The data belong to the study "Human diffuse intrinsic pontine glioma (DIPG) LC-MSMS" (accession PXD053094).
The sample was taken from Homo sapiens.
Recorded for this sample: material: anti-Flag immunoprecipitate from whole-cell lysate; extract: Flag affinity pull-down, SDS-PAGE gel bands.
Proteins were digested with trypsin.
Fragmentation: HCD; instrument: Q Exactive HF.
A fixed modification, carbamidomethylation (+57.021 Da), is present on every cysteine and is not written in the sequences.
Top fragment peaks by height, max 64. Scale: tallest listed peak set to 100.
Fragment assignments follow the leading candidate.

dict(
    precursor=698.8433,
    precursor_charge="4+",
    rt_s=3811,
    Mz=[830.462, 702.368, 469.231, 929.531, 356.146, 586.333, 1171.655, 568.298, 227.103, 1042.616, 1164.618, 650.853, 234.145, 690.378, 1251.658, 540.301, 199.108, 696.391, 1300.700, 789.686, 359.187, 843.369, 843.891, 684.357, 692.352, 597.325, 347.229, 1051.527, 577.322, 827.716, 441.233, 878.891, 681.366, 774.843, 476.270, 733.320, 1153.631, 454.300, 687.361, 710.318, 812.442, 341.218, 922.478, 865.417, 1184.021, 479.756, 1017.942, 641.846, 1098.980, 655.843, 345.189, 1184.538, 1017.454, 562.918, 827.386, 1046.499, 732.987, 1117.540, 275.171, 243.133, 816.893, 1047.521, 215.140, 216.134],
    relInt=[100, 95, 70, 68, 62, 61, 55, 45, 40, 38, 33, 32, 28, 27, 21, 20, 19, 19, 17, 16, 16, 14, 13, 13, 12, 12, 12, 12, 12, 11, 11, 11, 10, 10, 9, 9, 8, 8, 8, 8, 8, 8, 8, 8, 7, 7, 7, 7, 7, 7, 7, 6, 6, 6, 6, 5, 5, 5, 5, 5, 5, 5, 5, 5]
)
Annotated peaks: b12^2+ 687.361, y5-H2O 702.368, y12^2+ 710.318, y18^3+ 732.987, y18^3+ isotope 733.320, y13^2+ 774.843, y20^3+ 789.686, y21^3+ 827.386, y21^3+ isotope 827.716, y14^2+ 843.369, y15^2+ 878.891, y17^2+ 1017.454, y18^2+ 1098.980, y20^2+ 1184.021
Ranking:
1) KAIIGLYNYAHEMTHGASDREYPR [90%]
Modified residues: none
Formula: C123H186N36O37S
Share of listed intensity explained: 17%
Protein: Nck-associated protein 1 (NCKAP1, Q9Y2A7)
Protein positions: 154-177
Species: Homo sapiens
Residues whose order the peaks leave open: K1-I3, G5-L6, N8-Y9, M13-R24